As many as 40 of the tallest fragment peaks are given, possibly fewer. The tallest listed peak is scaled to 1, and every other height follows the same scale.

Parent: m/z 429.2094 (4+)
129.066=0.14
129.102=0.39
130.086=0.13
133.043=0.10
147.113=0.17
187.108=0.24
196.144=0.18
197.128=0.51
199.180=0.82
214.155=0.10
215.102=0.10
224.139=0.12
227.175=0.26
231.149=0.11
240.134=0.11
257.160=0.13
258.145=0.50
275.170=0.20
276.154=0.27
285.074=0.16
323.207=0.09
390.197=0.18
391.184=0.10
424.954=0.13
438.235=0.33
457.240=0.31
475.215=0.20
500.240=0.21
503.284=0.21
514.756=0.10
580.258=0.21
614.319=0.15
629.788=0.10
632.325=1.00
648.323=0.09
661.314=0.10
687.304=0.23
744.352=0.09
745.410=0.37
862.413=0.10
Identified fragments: {"147.113": "y1 +K", "276.154": "y2 +E", "391.184": "y3 +D", "648.323": "y5 +EK", "862.413": "y7 +DV", "500.240": "y8^2 +H", "580.258": "y9^2 +C[Carbamidomethyl]", "629.788": "y10^2 +V", "687.304": "y11^2 +D", "129.102": "y1-H2O", "130.086": "y1-NH3", "258.145": "y2-H2O", "224.139": "b2-H2O", "323.207": "b3-H2O", "438.235": "b4-H2O", "475.215": "b8-H2O^2", "214.155": "a2", "424.954": "p-NH3^4", "133.043": "immonium C(cam)"}
Matches: {"QIVDVC[Carbamidomethyl]HDVEKDEK": "99%"}
Mods: carbamidomethylation on C6
Precursor mass error: +2.6 ppm
Protein: Probable ATP-dependent RNA helicase DDX5 (DDX5, P17844)
Protein positions: 315-328
Residues whose order the peaks leave open: Q1-V3, D8-V9, E10-K11

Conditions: Taxon: Homo sapiens. Sample conditions: material: peripheral blood mononuclear cell nuclear extract; treatment: none (nuclear proteome); extract: nuclear extract, FASP digest; method: label-free, SAX fractionation; fraction: SAX pH 8. Ions fragmented via HCD.